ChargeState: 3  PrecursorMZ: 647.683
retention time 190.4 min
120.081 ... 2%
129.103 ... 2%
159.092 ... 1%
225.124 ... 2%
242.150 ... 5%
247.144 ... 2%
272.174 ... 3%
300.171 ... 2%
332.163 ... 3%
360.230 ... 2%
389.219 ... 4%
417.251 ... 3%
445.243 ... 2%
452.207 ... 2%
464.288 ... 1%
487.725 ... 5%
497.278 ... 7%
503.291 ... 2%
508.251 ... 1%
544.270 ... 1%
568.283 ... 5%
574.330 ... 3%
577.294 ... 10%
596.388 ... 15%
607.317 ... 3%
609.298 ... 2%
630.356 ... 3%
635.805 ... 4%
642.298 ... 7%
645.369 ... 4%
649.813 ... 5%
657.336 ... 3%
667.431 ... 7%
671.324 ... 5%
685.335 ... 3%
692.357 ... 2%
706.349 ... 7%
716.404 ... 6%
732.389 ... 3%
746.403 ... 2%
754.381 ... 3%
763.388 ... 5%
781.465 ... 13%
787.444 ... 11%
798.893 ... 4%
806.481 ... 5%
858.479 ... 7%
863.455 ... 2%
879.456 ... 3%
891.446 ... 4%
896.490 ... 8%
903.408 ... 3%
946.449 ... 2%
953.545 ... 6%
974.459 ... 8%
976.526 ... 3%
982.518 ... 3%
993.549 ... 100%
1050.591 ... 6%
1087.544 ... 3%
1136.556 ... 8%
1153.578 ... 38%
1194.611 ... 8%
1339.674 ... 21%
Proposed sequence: GVVHDVFHPFYLNAVVK (prob. 0.90)
Elemental formula: C94H137N23O22; Explained intensity: 14%; Protein match: Dihydropteroate synthase (BN1205_074700, B6KBG5); Protein's organism: Toxoplasma gondii; Precursor neutral mass: 1940.027 Da; Order not fixed by the main ion series: G1-D5, V15-K17
Peak annotations: 706.349 [b12(2+)]; 953.545 [y8]; 1050.591 [y9]; 806.481 [y7]; 763.388 [b13(2+)]; 568.283 [b10(2+)]; 649.813 [b11(2+)]; 798.893 [b14(2+)]; 891.446 [b8]; 754.381 [b7]; 607.317 [b6]; 120.081 [immonium F]; 129.103 [a2]; 508.251 [b5]
Probably co-isolated: IQFVLWC(cam)PDNAPVKPR/3 at m/z 647.35, with 242.150 [b2]; 389.219 [b3]; 596.388 [y5]; 781.465 [y7]; 787.444 [b6]; 896.490 [y8]; 993.549 [y9]; 1153.578 [y10]

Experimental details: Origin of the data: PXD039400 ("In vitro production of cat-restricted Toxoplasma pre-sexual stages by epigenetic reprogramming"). The study covers Homo sapiens and Toxoplasma gondii RH. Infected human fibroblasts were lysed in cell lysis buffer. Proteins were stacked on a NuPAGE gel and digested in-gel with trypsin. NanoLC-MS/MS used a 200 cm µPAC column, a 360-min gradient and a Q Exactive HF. Protein cleavage by trypsin. Analysis was carried out on Q Exactive HF.